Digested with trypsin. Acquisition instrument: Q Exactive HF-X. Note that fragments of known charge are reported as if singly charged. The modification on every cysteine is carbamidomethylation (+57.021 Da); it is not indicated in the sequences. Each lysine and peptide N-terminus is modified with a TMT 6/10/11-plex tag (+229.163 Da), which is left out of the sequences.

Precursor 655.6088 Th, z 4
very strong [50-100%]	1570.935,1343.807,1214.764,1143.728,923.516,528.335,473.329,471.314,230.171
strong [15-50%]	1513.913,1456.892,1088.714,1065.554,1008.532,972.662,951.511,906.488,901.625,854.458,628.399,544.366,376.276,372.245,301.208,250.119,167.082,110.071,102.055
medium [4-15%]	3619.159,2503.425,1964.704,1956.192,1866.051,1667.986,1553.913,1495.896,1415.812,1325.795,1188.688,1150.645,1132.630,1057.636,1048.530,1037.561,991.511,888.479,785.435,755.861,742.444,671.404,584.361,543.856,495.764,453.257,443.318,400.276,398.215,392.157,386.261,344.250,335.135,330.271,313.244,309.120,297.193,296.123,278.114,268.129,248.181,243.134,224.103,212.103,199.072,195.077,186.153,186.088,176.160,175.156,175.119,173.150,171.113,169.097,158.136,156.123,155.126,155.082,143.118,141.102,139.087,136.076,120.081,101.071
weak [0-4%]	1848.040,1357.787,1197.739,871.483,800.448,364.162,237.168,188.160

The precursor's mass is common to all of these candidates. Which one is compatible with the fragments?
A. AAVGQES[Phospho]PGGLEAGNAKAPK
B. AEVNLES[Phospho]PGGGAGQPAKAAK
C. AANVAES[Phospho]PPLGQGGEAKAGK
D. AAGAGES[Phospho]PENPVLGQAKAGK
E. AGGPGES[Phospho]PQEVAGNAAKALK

AAVGQES[Phospho]PGGLEAGNAKAPK, listed as A. The counts of b and y ions that match are 19 for A, 2 for B, 6 for C, 3 for D and 2 for E.

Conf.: 0.99
Peak annotations: 230.171: cleaved tag | 1343.807: y9 | 1214.764: y8 | 1143.728: y7 | 473.329: y2 | 471.314: b3 | 1570.935: y12 | 528.335: b4 | 372.245: b2 | 1065.554: b10-H3PO4 | 1513.913: y11 | 854.458: b7-H3PO4 | 1008.532: b9-H3PO4 | 376.276: y1 | 1456.892: y10 | 102.055: imm(E) | 301.208: b1 | 972.662: y5 | 544.366: y3 | 901.625: y4 | 951.511: b8-H3PO4 | 212.103: PGG internal | 1325.795: y9-H2O | 1667.986: y13 | 543.856: y6²⁺ | 101.071: imm(Q) | 155.082: PG internal | 443.318: a3 | 344.250: a2 | 169.097: AP internal | 186.088: GQ internal | 785.435: b6 | 143.118: AV-CO internal | 171.113: AV internal | 1553.913: y12-NH3 | 141.102: AP-CO internal | 243.134: LE internal | 1866.051: y15-H3PO4 | 1495.896: y11-H2O | 1197.739: y8-NH3 | 237.168: y2²⁺